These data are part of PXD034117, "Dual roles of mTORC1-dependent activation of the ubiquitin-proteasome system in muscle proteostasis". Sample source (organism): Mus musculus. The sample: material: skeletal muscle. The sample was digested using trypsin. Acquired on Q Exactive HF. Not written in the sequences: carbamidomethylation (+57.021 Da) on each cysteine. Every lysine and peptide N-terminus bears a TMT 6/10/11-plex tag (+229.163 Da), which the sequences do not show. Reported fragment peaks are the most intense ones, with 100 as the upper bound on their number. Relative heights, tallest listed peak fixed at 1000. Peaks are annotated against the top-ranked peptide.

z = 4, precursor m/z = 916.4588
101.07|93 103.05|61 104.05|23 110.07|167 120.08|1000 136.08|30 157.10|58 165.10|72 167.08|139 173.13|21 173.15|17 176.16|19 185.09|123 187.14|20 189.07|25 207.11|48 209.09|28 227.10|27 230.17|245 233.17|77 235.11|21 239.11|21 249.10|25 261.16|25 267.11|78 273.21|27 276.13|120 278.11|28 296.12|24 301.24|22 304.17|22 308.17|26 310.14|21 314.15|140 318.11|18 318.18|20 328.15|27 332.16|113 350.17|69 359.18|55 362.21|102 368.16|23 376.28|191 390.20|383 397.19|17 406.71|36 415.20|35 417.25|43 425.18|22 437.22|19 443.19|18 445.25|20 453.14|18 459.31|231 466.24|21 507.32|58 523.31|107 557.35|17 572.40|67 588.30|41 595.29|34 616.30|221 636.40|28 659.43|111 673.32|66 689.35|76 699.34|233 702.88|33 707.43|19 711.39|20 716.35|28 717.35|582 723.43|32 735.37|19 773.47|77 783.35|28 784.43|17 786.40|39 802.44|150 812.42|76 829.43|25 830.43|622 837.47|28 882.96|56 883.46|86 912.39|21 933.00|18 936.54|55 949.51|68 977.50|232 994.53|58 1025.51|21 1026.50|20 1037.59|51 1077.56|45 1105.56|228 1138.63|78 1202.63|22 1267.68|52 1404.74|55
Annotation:
101.07 imm Q
104.05 imm M
110.07 imm H
120.08 imm F
136.08 imm Y
157.10 internal-PS-CO
167.08 internal-PS-H2O
185.09 internal-PS
189.07 internal-GM
207.11 internal-SF-CO
209.09 internal-PE-H2O
227.10 internal-PE
230.17 whole tag
233.17 internal-LF-CO
235.11 internal-SF
239.11 internal-HE-CO
249.10 internal-HE-H2O
261.16 internal-LF
267.11 internal-HE
276.13 internal-FQ
278.11 internal-YN
308.17 internal-GIH
310.14 internal-PET-H2O
314.15 internal-PSF-H2O
318.11 internal-GME
318.18 internal-FIG
328.15 internal-PET
332.16 internal-PSF
362.21 a1
368.16 internal-HET
376.28 y1
390.20 b1
437.22 internal-GIHE
445.25 internal-PSFI
459.31 y2-CH4SO
523.31 y2
572.40 y3-CH4SO
588.30 a3
616.30 b3
636.40 y3
659.43 y4-CH4SO
689.35 a4
699.34 b4-H2O
717.35 b4
723.43 y4
773.47 y5-CH4SO
802.44 a5
812.42 b5-H2O
830.43 b5
837.47 y5
936.54 y6-CH4SO
949.51 a6
977.50 b6
1037.59 y7-CH4SO
1077.56 a7
1105.56 b7
1138.63 y8-CH4SO
1267.68 y9-CH4SO
1404.74 y10-CH4SO
Peptide: CPETLFQPSFIGMESAGIHETTYNSIM(+15.99)K
Estimated probability: 0.90
Lower-ranked matches: n/a
Molecular formula: C156[13C]8H254N36[15N]2O50S3
Monoisotopic mass: 3661.7872 Da
Precursor error: +5.1 ppm
Bond coverage: 11 of 27
Measured neutral mass: 3661.806 Da
Stretches of unproven order: P2-E3, P8-Y23